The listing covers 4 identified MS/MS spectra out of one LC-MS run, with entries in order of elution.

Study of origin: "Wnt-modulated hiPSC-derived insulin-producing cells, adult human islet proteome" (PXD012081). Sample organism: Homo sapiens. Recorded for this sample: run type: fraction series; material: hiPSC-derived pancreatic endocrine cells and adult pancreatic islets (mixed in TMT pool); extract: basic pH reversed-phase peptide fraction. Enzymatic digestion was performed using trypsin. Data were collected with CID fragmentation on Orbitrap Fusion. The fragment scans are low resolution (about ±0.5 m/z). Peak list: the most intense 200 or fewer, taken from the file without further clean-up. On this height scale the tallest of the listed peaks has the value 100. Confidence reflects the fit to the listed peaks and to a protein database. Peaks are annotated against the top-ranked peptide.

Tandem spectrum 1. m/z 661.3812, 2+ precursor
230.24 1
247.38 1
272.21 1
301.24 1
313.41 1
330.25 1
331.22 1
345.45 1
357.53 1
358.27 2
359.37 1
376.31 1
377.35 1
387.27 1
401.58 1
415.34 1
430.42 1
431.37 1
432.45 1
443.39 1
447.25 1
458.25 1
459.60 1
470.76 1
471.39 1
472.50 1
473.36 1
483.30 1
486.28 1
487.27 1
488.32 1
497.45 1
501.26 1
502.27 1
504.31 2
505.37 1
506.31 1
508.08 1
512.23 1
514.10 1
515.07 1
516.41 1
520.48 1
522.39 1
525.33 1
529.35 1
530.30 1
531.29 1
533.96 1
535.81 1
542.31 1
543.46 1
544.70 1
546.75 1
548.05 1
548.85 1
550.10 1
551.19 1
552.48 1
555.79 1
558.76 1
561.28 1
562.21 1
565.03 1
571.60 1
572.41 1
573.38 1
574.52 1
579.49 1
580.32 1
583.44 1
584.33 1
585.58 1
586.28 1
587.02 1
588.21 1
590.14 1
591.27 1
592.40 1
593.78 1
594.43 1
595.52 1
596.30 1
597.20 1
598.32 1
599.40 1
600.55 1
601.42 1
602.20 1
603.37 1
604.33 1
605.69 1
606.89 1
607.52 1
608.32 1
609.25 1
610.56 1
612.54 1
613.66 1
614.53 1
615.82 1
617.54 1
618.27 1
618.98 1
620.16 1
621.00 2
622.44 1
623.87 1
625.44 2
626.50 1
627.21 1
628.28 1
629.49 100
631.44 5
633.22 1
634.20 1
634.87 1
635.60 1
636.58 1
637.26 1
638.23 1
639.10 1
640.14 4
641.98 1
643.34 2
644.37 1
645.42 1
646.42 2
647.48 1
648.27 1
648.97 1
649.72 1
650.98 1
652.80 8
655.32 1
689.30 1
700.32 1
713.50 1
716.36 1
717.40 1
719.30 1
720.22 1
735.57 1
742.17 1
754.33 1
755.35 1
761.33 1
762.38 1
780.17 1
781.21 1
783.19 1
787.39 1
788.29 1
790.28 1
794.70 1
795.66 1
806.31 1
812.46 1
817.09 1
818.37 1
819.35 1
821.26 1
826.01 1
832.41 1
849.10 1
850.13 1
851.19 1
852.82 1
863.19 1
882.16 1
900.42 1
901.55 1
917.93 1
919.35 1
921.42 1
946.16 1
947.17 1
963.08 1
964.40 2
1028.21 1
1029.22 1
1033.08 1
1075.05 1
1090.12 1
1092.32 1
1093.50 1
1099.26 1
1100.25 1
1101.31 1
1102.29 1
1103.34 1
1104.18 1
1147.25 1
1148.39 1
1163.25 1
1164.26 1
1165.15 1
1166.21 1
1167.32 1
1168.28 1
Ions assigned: no assignments
Possible identities:
* (+229.16)-QLAM(+15.99)EQK(+229.16): 90%
PTMs: a TMT 6/10/11-plex tag on the N-terminus, oxidation on M4 and a TMT 6/10/11-plex tag on K7 | Calculated monoisotopic mass: 1320.7477 Da | Intensity explained: 0% | Backbone bonds with an ion: 0 of 6 | Protein match: Dachshund homolog 1 (DACH1, Q9UI36) | Organism: Homo sapiens | Precursor neutral mass: 1320.748 Da

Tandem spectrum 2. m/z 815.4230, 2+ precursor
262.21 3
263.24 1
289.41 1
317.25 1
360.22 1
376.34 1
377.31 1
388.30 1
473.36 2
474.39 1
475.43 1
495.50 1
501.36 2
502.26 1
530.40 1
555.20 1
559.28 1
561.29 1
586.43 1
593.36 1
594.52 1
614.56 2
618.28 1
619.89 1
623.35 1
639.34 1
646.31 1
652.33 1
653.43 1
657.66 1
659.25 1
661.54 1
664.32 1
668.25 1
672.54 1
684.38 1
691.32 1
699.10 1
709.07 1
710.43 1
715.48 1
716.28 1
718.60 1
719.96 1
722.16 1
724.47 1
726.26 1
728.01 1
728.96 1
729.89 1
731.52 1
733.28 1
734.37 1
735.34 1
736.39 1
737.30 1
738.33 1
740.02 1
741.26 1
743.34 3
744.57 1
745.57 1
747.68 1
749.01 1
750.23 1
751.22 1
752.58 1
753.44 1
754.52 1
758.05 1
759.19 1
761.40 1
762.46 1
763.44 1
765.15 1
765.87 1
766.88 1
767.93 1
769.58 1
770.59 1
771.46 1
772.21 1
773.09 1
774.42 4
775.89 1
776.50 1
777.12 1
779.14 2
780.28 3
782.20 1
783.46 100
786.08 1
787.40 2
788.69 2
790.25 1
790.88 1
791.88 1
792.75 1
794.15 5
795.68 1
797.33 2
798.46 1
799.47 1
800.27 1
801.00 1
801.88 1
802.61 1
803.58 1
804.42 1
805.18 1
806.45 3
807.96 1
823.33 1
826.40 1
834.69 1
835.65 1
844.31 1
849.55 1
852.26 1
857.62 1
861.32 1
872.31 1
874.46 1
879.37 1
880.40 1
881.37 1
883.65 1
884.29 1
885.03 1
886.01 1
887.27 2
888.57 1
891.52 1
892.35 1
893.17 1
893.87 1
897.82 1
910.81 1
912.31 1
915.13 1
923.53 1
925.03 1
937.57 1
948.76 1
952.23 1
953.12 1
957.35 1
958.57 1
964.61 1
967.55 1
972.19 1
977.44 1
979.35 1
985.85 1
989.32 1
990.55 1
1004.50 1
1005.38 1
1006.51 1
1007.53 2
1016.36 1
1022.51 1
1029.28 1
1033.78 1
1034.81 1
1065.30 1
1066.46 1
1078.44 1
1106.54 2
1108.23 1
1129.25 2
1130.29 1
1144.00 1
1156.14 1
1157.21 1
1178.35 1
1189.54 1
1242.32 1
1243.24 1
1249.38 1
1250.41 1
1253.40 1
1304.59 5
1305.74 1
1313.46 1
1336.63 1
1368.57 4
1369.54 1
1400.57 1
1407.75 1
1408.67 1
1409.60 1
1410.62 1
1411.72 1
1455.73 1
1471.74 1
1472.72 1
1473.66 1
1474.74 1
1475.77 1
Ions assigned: 262.21 (y2); 501.36 (b3); 743.34 (b5); 1106.54 (b8); 1368.57 (b10); 806.45 (precursor-H2O²⁺); 502.26 (b3 M+1); 1369.54 (b10 M+1)
Possible identities:
* (+229.16)-SAIIETYVM(+15.99)DSR: 90%
PTMs: a TMT 6/10/11-plex tag on the N-terminus and oxidation on M9 | Calculated monoisotopic mass: 1628.8283 Da | Intensity explained: 8% | Backbone bonds with an ion: 4 of 11 | Protein match: GRIP1-associated protein 1 (GRIPAP1, Q4V328) | Organism: Homo sapiens | Precursor neutral mass: 1628.831 Da

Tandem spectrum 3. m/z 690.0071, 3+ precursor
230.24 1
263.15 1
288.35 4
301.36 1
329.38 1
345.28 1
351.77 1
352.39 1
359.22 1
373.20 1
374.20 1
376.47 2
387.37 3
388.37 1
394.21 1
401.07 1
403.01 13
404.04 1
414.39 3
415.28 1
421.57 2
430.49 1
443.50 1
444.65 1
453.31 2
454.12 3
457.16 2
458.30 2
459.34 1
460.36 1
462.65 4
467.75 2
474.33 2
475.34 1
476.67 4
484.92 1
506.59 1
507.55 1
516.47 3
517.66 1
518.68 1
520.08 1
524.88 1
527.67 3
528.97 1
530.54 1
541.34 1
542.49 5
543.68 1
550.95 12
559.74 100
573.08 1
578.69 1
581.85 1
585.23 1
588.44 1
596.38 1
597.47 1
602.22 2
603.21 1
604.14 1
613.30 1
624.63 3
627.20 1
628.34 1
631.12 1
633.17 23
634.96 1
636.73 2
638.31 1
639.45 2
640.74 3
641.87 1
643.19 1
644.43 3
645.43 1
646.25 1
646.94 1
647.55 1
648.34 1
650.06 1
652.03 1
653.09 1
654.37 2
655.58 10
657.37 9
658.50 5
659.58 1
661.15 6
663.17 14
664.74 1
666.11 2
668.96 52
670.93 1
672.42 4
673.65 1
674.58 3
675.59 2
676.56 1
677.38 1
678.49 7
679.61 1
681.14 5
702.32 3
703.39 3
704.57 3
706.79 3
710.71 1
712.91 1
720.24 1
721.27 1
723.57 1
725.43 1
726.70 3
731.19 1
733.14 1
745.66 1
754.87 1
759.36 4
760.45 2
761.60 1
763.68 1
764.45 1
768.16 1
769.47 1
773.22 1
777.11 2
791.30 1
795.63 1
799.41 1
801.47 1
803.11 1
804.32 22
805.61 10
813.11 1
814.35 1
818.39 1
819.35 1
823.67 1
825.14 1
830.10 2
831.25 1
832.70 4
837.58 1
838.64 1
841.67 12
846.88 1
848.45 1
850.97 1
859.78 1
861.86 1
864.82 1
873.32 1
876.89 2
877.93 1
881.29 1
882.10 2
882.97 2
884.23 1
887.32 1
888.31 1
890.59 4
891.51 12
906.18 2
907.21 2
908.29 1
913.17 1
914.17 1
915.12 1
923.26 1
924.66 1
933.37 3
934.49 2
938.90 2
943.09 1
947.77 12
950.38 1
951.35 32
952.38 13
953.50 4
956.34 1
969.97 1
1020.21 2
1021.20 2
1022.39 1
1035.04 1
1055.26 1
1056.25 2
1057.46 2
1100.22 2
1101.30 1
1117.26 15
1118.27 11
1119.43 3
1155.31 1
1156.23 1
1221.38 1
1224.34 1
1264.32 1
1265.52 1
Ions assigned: 387.37 (y3); 644.43 (y5); 759.36 (y6); 1117.26 (y9); 559.74 (y9²⁺); 633.17 (y10²⁺); 414.39 (b2); 657.37 (b4); 804.32 (b5); 403.01 (b5²⁺); 951.35 (b6); 655.58 (b9²⁺); 841.67 (b12²⁺); 947.77 (b14²⁺); 933.37 (b6-H2O); 388.37 (y3 M+1); 415.28 (b2 M+1); 658.50 (b4 M+1); 760.45 (y6 M+1); 934.49 (b6-H2O M+1); 952.38 (b6 M+1); 1118.27 (y9 M+1)
Possible identities:
* (+229.16)-AIQDM(+15.99)FPNM(+15.99)DQEVIR: 99%
PTMs: a TMT 6/10/11-plex tag on the N-terminus, oxidation on M5 and oxidation on M9 | Calculated monoisotopic mass: 2066.9968 Da | Intensity explained: 46% | Backbone bonds with an ion: 8 of 14 | Protein match: Toll-interacting protein (TOLLIP, Q9H0E2) | Organism: Homo sapiens | Precursor neutral mass: 2066.999 Da

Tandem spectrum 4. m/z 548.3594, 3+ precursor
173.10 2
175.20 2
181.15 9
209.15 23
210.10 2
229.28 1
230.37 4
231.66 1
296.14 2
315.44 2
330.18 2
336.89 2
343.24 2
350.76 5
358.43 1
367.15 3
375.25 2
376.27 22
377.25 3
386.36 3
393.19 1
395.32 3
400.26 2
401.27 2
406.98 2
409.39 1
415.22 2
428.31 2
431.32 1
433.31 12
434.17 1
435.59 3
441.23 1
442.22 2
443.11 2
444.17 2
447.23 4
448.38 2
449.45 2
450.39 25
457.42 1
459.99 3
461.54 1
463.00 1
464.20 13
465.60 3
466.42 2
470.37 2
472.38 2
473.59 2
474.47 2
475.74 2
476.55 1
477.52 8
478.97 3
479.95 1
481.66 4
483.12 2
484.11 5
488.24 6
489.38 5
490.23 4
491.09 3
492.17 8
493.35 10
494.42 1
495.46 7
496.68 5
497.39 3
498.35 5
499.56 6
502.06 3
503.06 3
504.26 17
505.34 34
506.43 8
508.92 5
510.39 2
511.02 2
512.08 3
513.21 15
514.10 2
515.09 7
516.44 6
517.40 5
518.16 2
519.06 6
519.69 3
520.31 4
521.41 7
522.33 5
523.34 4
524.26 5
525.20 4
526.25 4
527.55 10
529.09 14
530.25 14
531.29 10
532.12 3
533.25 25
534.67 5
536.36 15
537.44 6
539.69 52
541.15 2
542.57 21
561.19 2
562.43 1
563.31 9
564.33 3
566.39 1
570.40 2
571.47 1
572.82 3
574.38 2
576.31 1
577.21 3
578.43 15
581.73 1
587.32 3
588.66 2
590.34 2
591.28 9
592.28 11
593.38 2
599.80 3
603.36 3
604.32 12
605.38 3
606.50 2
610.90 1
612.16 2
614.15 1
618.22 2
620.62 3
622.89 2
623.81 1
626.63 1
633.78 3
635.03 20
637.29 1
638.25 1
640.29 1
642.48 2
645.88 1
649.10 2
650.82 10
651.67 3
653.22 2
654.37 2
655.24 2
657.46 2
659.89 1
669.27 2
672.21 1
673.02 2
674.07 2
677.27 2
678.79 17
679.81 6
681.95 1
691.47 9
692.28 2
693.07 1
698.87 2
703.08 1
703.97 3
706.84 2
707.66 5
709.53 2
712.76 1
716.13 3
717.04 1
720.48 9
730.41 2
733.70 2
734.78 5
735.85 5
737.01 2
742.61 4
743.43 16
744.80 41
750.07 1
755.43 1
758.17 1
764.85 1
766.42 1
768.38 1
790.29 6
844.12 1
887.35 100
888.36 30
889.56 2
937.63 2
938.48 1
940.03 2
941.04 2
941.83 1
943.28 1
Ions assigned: 375.25 (y3); 488.24 (y4); 587.32 (y5); 650.82 (y9²⁺); 343.24 (b1); 529.09 (b5²⁺); 578.43 (b6²⁺); 635.03 (b7²⁺); 691.47 (b8²⁺); 542.57 (precursor-H2O³⁺)
Possible identities:
* (+229.16)-IK(+229.16)VQEVILSR: 90%
PTMs: a TMT 6/10/11-plex tag on the N-terminus and a TMT 6/10/11-plex tag on K2 | Calculated monoisotopic mass: 1642.0547 Da | Intensity explained: 9% | Backbone bonds with an ion: 5 of 9 | Protein match: tRNA-splicing endonuclease subunit Sen2 (TSEN2, Q8NCE0) | Organism: Homo sapiens | Precursor neutral mass: 1642.056 Da